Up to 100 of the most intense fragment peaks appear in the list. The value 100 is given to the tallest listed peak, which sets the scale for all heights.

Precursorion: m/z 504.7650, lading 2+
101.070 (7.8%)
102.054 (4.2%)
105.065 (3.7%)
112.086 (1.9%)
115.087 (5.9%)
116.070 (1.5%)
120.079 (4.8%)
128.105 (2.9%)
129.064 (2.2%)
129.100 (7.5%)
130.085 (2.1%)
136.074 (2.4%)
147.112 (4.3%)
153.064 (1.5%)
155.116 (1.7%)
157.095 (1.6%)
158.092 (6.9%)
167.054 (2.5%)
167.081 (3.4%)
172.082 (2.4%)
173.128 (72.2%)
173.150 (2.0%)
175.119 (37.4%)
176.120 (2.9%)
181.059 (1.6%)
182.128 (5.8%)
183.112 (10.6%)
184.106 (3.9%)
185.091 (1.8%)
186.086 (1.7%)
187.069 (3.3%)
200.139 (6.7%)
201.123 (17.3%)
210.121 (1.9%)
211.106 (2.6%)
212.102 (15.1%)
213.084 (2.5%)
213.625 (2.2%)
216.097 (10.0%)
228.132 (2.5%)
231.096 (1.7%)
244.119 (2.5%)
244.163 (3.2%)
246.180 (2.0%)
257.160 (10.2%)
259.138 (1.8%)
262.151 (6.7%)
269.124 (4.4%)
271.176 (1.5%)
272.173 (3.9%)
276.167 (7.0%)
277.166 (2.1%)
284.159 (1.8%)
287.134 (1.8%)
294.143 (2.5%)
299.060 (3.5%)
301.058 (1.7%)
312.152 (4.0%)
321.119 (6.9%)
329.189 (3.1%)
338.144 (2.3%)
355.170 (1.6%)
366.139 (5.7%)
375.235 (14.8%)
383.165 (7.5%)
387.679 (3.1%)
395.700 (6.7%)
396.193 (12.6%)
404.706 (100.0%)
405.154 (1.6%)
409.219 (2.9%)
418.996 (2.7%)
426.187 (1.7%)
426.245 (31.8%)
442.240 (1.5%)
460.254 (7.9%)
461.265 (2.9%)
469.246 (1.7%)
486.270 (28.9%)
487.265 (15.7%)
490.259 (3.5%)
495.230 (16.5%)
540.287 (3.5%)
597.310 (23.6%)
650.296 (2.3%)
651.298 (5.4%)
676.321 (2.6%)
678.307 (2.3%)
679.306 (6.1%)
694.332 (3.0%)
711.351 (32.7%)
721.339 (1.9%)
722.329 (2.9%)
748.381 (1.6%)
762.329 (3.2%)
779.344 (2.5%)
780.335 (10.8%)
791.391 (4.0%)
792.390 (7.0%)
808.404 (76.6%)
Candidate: TVPNGNPGPR
Probability: 99%
Monoisotopic mass: 1007.5148 Da
Error: +0.6 ppm
Intensity explained: 58%
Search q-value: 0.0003
Measured neutral mass: 1007.515 Da
Order not shown by the fragments: T1-V2
Fragment matches: 175.119 = y1 +R, 272.173 = y2 +P, 329.189 = y3 +G, 426.245 = y4 +P, 540.287 = y5 +N, 597.310 = y6 +G, 711.351 = y7 +N, 808.404 = y8 +P, 404.706 = y8(2+), 201.123 = b2 +TV, 158.092 = y1-NH3, 409.219 = y4-NH3, 694.332 = y7-NH3, 396.193 = y8-NH3(2+), 183.112 = b2-H2O, 173.128 = a2, 184.106 = int PN-CO, 212.102 = int PN, 269.124 = int PNG, 383.165 = int PNGN, 112.086 = imm(R-NH3), 176.120 = y1+i

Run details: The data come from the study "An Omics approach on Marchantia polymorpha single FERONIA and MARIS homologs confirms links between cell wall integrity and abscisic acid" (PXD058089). organism=Marchantia polymorpha. Recorded for this sample: run type: fraction series; material: thallus with rhizoids; pooled conditions: Tak-1, Tak-2, Mpfer-1, Mpmri-1; extract: strong cation exchange fractionation; fraction: SCX fraction 5. The digest was prepared with trypsin. Data were collected with HCD fragmentation on Q Exactive Plus.